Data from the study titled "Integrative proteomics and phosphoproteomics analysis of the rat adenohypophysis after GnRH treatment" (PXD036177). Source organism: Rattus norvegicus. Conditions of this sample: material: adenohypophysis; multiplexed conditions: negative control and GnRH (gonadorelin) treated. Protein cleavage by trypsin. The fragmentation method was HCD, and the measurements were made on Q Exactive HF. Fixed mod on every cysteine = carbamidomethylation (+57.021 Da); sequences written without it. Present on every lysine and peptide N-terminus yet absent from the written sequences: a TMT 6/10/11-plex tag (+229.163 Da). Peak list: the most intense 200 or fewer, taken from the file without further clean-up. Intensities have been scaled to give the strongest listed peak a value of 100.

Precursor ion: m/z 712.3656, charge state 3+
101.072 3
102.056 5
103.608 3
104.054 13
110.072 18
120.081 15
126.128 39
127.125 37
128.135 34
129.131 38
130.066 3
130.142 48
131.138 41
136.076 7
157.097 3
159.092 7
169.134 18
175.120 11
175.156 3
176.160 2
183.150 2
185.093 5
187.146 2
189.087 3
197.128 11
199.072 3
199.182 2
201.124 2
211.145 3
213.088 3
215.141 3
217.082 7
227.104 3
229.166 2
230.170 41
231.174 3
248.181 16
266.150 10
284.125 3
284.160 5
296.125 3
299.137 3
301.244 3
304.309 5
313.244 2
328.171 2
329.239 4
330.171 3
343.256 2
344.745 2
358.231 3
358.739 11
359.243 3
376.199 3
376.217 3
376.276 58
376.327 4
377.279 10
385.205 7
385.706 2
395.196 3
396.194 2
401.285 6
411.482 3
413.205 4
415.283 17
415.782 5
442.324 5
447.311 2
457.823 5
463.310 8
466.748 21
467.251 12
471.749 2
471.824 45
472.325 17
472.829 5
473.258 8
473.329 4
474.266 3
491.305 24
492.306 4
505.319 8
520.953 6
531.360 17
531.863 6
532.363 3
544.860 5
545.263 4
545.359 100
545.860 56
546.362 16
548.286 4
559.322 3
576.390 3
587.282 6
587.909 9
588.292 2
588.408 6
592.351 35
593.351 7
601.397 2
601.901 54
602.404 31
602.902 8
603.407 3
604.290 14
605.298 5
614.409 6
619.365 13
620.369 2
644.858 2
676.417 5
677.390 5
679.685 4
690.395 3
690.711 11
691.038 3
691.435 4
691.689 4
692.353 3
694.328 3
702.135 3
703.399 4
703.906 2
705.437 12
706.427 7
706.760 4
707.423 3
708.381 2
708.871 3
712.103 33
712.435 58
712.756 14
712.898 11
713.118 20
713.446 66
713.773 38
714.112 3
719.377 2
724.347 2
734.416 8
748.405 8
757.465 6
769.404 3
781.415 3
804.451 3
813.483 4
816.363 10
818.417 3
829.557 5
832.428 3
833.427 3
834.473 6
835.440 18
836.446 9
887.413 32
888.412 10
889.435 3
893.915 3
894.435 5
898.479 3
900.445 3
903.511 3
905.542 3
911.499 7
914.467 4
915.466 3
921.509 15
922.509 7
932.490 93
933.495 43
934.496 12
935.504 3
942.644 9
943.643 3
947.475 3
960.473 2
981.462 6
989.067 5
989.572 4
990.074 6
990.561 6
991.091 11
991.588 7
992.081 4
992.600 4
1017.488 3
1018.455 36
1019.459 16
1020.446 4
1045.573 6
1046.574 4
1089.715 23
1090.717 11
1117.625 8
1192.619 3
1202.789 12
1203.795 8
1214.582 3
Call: QDMPN[+0.9840]AMPVSELTDK
Match confidence: fairly confident
Modified residues: deamidation on N5; Molecular formula: C85[13C]8H153N19[15N]2O31S2; Monoisotopic mass: 2134.0692 Da; Precursor error: +2.7 ppm; Cleavages seen: 12 of 14; Order not fixed by the main ion series: P4-N5, P8-V9
Peak labels:
- y1, 376.276
- tag reporter, 130.142
- tag reporter, 131.138
- whole tag, 230.170
- tag reporter, 126.128
- tag reporter, 129.131
- tag reporter, 127.125
- b7, 1018.455
- y3, 592.351
- tag reporter, 128.135
- b6, 887.413
- y2, 491.305
- b7 isotope, 1019.459
- y6, 921.509
- b3, 604.290
- imm M, 104.054
- y4, 705.437
- y1 isotope, 377.279
- b5, 816.363
- PVS-H2O internal, 266.150
- b6 isotope, 888.412
- y8, 1117.625
- b2, 473.258
- y6 isotope, 922.509
- y3 isotope, 593.351
- y5, 834.473
- PVS internal, 284.160
- b3 isotope, 605.298
- imm E, 102.056
- PVSE internal, 413.205
- y2 isotope, 492.306
- y6-H2O, 903.511
- y8++, 559.322
- PN[+0.9840]A internal, 284.125
- whole tag isotope, 231.174
- imm Q, 101.072
- b1, 358.231
- y14++, 889.435
- b9, 1214.582
- y11-H2O++, 708.871
- MPV internal, 328.171